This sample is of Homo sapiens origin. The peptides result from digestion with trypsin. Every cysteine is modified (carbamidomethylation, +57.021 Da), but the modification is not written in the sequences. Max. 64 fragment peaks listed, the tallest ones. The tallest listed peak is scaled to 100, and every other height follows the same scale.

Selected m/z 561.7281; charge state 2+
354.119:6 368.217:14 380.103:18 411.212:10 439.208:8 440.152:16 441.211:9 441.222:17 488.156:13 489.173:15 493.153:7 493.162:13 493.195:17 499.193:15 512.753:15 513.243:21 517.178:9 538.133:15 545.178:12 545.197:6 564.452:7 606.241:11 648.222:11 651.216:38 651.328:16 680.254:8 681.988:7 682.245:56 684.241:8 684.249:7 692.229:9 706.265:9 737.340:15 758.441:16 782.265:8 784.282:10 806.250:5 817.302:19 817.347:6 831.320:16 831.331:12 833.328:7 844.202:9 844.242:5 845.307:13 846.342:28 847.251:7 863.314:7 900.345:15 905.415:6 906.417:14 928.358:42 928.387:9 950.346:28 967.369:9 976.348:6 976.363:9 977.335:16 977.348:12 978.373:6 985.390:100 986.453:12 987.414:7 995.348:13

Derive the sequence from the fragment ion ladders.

The neutral mass calculated from the precursor m/z 561.7281 and charge 2+ is 1121.442 Da.

y series, read from the C-terminus, starting from water plus a proton (19.018):
y(n) 441.222: +422.204 = an unread stretch
y(n) 684.249: +243.027 = Y(+79.97)
y(n) 831.320: +147.071 = F
y(n) 928.358: +97.038 = P
y(n) 985.390: +57.032 = G
The whole peptide (MH+) lies 137.06 above the last y ion, matching H

b series (read from the N-terminus; start 1.007, a proton):
b(n) 439.208: +438.201 = an unread stretch
b(n) 682.245: +243.037 = Y(+79.97)
b(n) 845.307: +163.062 = Y
b(n) 976.348: +131.041 = M
Remainder from the last b ion to MH+ minus water: 128.09 = K

matched_peptide = HGPFY(+79.97)YMK; calculated_mass = 1121.441 Da.

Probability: 95%
Ion assignments: 441.222: y3, 684.249: y4, 831.320: y5, 928.358: y6, 985.390: y7, 493.195: y7++, 439.208: b4, 682.245: b5, 845.307: b6, 976.348: b7, 545.178: int(GPFY(+79.97)), 782.265: int(PFY(+79.97)YM)